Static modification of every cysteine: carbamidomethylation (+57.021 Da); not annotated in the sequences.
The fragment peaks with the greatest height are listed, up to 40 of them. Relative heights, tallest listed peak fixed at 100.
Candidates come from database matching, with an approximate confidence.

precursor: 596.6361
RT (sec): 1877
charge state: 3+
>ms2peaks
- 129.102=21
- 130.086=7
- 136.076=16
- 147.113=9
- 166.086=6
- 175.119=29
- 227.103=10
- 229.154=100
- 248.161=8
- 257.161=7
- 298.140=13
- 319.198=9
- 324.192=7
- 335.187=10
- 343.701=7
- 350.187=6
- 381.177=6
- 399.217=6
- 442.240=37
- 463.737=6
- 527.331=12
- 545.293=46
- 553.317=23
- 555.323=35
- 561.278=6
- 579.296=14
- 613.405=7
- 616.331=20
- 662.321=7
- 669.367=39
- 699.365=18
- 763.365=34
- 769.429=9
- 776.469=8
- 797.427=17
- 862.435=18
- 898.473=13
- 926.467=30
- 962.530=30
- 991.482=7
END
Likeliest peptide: DRVALNQEVM(+15.99)APEATK (high, 99%)
PTMs: oxidation on M10
Chemical formula: C74H126N22O27S
Backbone bonds with an ion: 11 of 15
Protein: Cholesterol side-chain cleavage enzyme, mitochondrial (CYP11A1, P05108)
Taxon: Homo sapiens
Observed mass: 1786.886 Da
Order not shown by the fragments: D1-A4, P12-E13
Assignments: 129.10 = y1-H2O, 130.09 = y1-NH3, 147.11 = y1, 227.10 = internal PE, 248.16 = y2, 298.14 = internal APE, 319.20 = y3, 335.19 = b6++, 399.22 = b7++, 442.24 = b4, 463.74 = b8++, 527.33 = a5, 545.29 = y5, 555.32 = b5, 616.33 = y6, 662.32 = b12-NH3++, 669.37 = b6, 699.37 = y7-CH4SO, 763.37 = y7, 769.43 = a7, 797.43 = b7, 862.44 = y8, 898.47 = a8, 926.47 = b8, 991.48 = y9

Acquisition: Organism of origin: Homo sapiens. Sample details: clinical group: histologically normal; time: fetal; material: ovary; extract: basic reversed-phase peptide fractionation; method: basic reversed-phase fractionation, LTQ Orbitrap Elite; fraction: 18. Digestion was done with trypsin. The data were collected using HCD fragmentation.